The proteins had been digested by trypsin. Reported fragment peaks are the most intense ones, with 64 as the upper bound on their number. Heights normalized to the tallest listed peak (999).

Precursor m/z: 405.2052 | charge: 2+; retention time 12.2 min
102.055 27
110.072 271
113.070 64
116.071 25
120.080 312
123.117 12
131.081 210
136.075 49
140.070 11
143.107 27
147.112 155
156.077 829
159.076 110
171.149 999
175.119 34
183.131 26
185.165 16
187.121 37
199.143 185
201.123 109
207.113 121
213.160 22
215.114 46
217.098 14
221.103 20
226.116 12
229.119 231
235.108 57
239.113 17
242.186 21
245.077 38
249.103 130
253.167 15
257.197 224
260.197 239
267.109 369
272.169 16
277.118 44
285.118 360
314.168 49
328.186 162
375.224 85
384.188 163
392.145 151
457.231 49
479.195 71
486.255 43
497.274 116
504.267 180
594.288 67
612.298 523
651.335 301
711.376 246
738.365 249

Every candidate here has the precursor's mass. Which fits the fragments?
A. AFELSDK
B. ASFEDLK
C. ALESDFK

Answer: B
b and y ion matches: 2 for A, 7 for B and 3 for C.

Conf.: 0.99
Assigned peaks: {"y1+": 147.112, "y2+": 260.197, "y3+": 375.224, "y4+": 504.267, "y5+": 651.335, "y6+": 738.365, "b2+": 159.076, "y2-H2O+": 242.186, "y4-H2O+": 486.255, "a2+": 131.081, "internal FED": 392.145, "imm. E": 102.055, "imm. F": 120.080}